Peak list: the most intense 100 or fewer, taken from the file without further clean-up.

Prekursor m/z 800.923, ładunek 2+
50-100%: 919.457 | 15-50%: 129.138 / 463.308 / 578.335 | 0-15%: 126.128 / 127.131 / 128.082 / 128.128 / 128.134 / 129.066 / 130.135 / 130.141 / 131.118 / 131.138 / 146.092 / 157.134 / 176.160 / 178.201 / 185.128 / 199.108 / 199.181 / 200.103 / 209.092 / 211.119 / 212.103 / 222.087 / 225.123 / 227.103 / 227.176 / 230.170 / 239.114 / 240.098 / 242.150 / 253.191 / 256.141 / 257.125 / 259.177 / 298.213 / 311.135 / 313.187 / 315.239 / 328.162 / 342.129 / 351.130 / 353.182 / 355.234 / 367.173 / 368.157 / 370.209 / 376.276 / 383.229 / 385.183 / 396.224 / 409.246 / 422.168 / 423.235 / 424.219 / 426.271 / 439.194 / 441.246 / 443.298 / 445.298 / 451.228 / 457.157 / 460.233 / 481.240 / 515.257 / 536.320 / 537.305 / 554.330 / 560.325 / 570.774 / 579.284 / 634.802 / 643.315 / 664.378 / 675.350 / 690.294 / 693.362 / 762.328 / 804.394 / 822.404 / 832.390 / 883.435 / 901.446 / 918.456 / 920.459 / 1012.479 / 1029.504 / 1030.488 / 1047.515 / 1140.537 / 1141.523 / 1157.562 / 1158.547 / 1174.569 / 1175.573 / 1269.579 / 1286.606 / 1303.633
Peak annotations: [(376.276, "y1 +K[TMT6plex]"), (463.308, "y2 +S"), (578.335, "y3 +D"), (693.362, "y4 +D"), (822.404, "y5 +E"), (919.457, "y6 +P"), (460.233, "y6++"), (1047.515, "y7 +Q"), (1175.573, "y8 +Q"), (1303.633, "y9 +Q"), (185.128, "b2 +AL"), (298.213, "b3 +L"), (426.271, "b4 +Q"), (554.330, "b5 +Q"), (445.298, "y2-H2O"), (560.325, "y3-H2O"), (675.350, "y4-H2O"), (804.394, "y5-H2O"), (901.446, "y6-H2O"), (451.228, "y6-H2O++"), (1029.504, "y7-H2O"), (1030.488, "y7-NH3"), (515.257, "y7-H2O++"), (1157.562, "y8-H2O"), (1158.547, "y8-NH3"), (579.284, "y8-H2O++"), (1286.606, "y9-NH3"), (643.315, "y9-H2O++"), (409.246, "b4-NH3"), (536.320, "b5-H2O"), (537.305, "b5-NH3"), (664.378, "b6-H2O"), (157.134, "a2"), (199.108, "internal PE-CO"), (199.181, "internal LL-CO"), (209.092, "internal PE-H2O"), (227.103, "internal PE"), (227.176, "internal LL"), (242.150, "internal LQ"), (257.125, "internal QQ"), (342.129, "internal PED"), (355.234, "internal LLQ"), (370.209, "internal LQQ"), (385.183, "internal QQQ"), (457.157, "internal PEDD"), (230.170, "cleaved tag"), (126.128, "tag reporter"), (127.131, "tag reporter"), (128.128, "tag reporter"), (128.134, "tag reporter"), (129.138, "tag reporter"), (130.135, "tag reporter"), (130.141, "tag reporter"), (131.138, "tag reporter"), (920.459, "y6 M+1")]
Interpretation: ALLQQQPEDDSK[TMT6plex] (very high, 99%)
Formula: C65[13C]4H114N17[15N]O25
Monoisotopic mass: 1599.8307 Da
Intensity explained: 80%
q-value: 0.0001
Protein: Signal recognition particle subunit SRP68 (Srp68, Q8BMA6)
Location: 404-415
Measured neutral mass: 1599.831 Da
Order not fixed by the main ion series: A1-L2

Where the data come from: Sample: Mus musculus. Protein cleavage by trypsin. Setup: Orbitrap Fusion Lumos, HCD.